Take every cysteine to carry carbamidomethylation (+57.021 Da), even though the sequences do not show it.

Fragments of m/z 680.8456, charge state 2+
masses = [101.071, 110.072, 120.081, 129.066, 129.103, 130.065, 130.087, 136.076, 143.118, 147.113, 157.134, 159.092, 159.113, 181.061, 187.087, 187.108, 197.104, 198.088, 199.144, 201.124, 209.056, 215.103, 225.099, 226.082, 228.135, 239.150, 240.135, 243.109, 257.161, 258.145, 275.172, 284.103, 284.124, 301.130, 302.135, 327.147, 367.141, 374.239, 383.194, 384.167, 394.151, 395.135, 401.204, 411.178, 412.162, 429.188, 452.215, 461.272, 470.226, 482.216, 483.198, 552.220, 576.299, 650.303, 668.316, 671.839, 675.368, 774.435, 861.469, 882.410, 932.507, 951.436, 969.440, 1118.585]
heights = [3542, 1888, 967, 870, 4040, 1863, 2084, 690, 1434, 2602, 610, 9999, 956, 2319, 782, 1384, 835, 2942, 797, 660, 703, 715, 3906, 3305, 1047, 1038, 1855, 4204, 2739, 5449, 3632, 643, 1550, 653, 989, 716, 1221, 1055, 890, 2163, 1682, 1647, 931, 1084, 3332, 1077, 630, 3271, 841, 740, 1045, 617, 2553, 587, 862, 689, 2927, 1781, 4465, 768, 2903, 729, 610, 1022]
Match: QNWASVVDSVQK (prob. 99%)
PTMs: none
Elemental formula: C59H93N17O20
Calculated monoisotopic mass: 1359.6783 Da
Matched intensity: 73%
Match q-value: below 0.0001
Source protein: Golgin subfamily A member 4 (Golga4, Q91VW5)
Residues: 1840-1851
Measured neutral mass: 1359.677 Da
Residues whose order the peaks leave open: Q1-N2
Fragment matches: [(101.071, "a1"), (129.103, "y1-H2O"), (130.087, "y1-NH3"), (147.113, "y1"), (159.092, "Imm-W"), (159.113, "internal SV-CO"), (187.108, "internal SV"), (199.144, "internal VV"), (215.103, "internal VD"), (225.099, "b2-H2O"), (226.082, "b2-NH3"), (228.135, "internal VQ"), (243.109, "b2"), (257.161, "y2-H2O"), (258.145, "y2-NH3"), (275.172, "y2"), (284.124, "internal VDS-H2O"), (301.130, "internal NW"), (302.135, "internal VDS"), (374.239, "y3"), (401.204, "internal SVVD"), (411.178, "b3-H2O"), (412.162, "b3-NH3"), (429.188, "b3"), (461.272, "y4"), (482.216, "b4-H2O"), (483.198, "b4-NH3"), (576.299, "y5"), (668.316, "b6-H2O"), (671.839, "parent-H2O²⁺"), (675.368, "y6"), (774.435, "y7"), (861.469, "y8"), (882.410, "b8-H2O"), (932.507, "y9"), (969.440, "b9-H2O"), (1118.585, "y10")]

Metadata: Sample organism: Mus musculus. Conditions of this sample: fraction: SAX fraction pH 11. Protease for the digest: trypsin. Fragmented using HCD.